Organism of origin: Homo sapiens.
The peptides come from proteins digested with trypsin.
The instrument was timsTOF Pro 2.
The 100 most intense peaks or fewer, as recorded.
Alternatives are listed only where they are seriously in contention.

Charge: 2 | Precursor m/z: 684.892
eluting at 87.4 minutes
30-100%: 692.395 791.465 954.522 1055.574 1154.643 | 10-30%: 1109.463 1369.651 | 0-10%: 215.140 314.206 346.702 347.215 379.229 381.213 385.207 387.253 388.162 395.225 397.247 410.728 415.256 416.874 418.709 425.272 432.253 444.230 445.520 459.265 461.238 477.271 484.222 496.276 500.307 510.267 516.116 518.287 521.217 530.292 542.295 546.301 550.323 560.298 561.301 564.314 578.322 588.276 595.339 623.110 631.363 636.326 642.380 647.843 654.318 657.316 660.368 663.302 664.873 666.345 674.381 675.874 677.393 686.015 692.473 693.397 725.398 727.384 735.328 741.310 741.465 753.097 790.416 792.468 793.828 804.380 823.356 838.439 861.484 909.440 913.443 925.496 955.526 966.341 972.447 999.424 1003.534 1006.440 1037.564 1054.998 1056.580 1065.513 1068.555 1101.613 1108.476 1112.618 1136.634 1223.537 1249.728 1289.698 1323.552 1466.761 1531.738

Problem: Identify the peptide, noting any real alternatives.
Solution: TLVTYVPVTTFK (99%)

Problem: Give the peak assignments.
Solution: b2 at 215.140; b3 at 314.206; y6^2 at 346.702; y3 at 395.225; b4-18 at 397.247; b4 at 415.256; int(TYVP) at 461.238; int(LVTY) at 477.271; y4 at 496.276; a5 at 550.323; b5-18 at 560.298; b5-18 13C at 561.301; b5 at 578.322; y5 at 595.339; y6-18 at 674.381; p-18^2 at 675.874; b6 at 677.393; y6 at 692.395; y6 13C at 693.397; y7 at 791.465; y7 13C at 792.468; y8 at 954.522; y8 13C at 955.526; y9-18 at 1037.564; y9 at 1055.574; y9 13C at 1056.580; y10-18 at 1136.634; y10 at 1154.643; y11-18 at 1249.728